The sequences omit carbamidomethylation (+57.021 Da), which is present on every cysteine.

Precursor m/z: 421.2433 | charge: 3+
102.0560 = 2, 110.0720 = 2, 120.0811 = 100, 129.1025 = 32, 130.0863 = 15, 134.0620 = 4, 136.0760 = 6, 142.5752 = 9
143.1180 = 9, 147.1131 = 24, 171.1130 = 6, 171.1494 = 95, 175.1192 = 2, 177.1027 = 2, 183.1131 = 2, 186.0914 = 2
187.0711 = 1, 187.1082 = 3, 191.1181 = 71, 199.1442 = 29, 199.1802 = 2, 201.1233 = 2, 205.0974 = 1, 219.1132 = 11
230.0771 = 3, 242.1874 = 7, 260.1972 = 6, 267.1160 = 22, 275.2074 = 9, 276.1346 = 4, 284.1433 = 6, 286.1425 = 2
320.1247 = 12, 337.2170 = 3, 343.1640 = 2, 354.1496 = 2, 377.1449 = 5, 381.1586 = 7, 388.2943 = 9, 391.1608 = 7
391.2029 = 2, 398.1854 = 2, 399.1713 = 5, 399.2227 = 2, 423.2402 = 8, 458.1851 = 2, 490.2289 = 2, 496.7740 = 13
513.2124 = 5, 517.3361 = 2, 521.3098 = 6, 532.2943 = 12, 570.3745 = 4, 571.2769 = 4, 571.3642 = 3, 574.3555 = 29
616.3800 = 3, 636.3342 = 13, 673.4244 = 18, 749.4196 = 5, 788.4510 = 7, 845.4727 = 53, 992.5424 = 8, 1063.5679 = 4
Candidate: VVAFGDVGELKK
How sure: secure, 99%
Modifications: none
Precursor mass error: +0.2 ppm
Share of listed intensity explained: 81%
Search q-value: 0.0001
Measured neutral mass: 1260.708 Da
Residues the ladder does not order: none
Fragment assignments: immonium E (102.0560) | immonium F (120.0811) | y1-H2O (129.1025) | y1-NH3 (130.0863) | VA-CO internal (143.1180) | y1 (147.1131) | VA internal (171.1130) | a2 (171.1494) | FG-CO internal (177.1027) | GE internal (187.0711) | AF-CO internal (191.1181) | b2 (199.1442) | FG internal (205.0974) | AF internal (219.1132) | a3 (242.1874) | y2 (275.2074) | AFG internal (276.1346) | VGE internal (286.1425) | FGD internal (320.1247) | y6++ (337.2170) | y3 (388.2943) | AFGD internal (391.1608) | VGEL internal (399.2227) | y8++ (423.2402) | y9++ (496.7740) | y4 (517.3361) | y10++ (532.2943) | y5 (574.3555) | y6 (673.4244) | y7 (788.4510) | y8 (845.4727) | y9 (992.5424)

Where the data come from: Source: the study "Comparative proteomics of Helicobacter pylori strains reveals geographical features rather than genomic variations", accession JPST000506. Conditions of this sample: organism: Helicobacter pylori. The digestion used trypsin.